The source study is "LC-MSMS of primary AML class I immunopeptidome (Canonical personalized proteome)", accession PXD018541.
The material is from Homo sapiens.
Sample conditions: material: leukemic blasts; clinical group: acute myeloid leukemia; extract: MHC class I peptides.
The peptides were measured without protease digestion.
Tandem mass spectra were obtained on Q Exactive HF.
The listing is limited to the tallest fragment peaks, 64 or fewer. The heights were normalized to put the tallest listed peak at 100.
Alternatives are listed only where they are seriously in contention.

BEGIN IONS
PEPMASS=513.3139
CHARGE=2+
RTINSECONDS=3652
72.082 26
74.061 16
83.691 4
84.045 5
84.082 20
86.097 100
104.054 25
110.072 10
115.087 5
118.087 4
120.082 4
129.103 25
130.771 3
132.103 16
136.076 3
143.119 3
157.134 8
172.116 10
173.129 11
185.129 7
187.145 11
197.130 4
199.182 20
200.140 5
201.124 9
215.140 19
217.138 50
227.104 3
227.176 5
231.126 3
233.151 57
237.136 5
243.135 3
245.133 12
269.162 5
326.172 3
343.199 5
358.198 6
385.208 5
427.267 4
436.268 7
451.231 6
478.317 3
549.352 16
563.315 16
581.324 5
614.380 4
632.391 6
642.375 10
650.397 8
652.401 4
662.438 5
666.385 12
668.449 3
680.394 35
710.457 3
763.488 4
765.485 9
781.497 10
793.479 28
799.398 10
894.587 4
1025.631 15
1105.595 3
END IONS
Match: MLAKHVITL (99%)
Modified residues: none
Calculated mass: 1024.6103 Da
Error: +2.8 ppm
Backbone bonds with an ion: 7 of 8
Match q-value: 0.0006
Protein: DNA replication licensing factor MCM5 (MCM5, P33992)
Protein's organism: Homo sapiens
Measured neutral mass: 1024.613 Da
Fragment matches:
V immonium 72.082
T immonium 74.061
K-NH3 immonium 84.082
L/I immonium 86.097
M immonium 104.054
H immonium 110.072
y1 132.103
int LA-CO 157.134
int LA 185.129
int AK 200.140
y2-H2O 215.140
a2 217.138
y2 233.151
int HV 237.136
b2 245.133
int AKHV 436.268
int KHVI 478.317
b5-H2O 563.315
b5 581.324
a6 652.401
b6 680.394
y6 710.457
y7-H2O 763.488
a7 765.485
y7 781.497
b7 793.479
y8 894.587